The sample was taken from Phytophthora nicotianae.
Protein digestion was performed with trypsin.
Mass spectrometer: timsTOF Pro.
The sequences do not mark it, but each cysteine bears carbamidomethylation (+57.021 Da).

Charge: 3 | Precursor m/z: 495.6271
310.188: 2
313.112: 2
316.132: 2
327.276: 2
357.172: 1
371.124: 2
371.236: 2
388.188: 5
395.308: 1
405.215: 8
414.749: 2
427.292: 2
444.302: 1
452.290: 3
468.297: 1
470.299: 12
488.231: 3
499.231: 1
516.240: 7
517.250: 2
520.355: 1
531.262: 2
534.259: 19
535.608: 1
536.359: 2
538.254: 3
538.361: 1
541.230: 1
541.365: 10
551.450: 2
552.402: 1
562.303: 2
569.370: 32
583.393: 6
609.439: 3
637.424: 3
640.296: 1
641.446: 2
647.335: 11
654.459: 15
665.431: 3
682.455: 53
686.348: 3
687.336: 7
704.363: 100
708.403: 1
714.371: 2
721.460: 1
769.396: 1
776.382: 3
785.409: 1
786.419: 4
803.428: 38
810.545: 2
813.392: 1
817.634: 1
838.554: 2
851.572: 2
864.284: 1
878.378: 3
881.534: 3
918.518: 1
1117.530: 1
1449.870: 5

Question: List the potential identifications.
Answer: KLEVVLVGLENSGK
Match probability: 99%

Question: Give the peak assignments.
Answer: {"b3": 371.24, "y4-NH3": 388.19, "y4": 405.22, "b4-H2O": 452.29, "b4": 470.30, "y5-H2O": 516.24, "y5": 534.26, "b5": 569.37, "y6": 647.34, "a6": 654.46, "b6-NH3": 665.43, "b6": 682.46, "y7-H2O": 686.35, "y7-NH3": 687.34, "y7": 704.36, "y8-H2O": 785.41, "y8-NH3": 786.42, "y8": 803.43, "b8": 838.55}

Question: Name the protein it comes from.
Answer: ADP-ribosylation factor protein 8 (AM587_10013120, W2IPI8), residues 16 to 29.